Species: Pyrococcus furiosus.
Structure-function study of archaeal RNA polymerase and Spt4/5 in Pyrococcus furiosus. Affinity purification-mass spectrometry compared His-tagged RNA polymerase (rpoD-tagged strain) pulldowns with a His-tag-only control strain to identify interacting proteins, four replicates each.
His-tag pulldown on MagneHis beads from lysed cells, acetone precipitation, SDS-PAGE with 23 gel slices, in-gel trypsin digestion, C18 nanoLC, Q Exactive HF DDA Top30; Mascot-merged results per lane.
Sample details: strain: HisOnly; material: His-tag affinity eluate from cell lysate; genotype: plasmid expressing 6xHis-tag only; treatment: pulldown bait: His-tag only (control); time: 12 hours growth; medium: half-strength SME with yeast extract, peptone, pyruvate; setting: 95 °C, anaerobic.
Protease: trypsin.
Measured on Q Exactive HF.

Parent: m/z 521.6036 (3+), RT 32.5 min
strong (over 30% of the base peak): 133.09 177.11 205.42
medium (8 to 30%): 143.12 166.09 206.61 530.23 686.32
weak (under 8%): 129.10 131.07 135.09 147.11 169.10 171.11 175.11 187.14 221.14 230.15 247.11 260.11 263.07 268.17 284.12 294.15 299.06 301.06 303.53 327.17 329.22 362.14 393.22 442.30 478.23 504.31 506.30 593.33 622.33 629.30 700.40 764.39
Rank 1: VM[Oxidation]DPAVGLGNSIVM[Oxidation]K
Confidence: 0.99
Chemical formula: C66H115N17O22S2
Monoisotopic mass: 1561.7844 Da
Precursor mass error: +2.9 ppm
Share of listed intensity explained: 24%
Residues whose order the peaks leave open: V1-M2, P4-A5, G9-N10
Labelled peaks: b5 at 530.23, b7 at 686.32, y2 at 294.15, y3 at 393.22, b3 at 362.14, y7 at 764.39, y7-CH4SO at 700.40, b2 at 247.11, y2-CH4SO at 230.15, y4-CH4SO at 442.30, y1-H2O at 129.10, y3-CH4SO at 329.22, y4 at 506.30, y1 at 147.11, y5 at 593.33, b6 at 629.30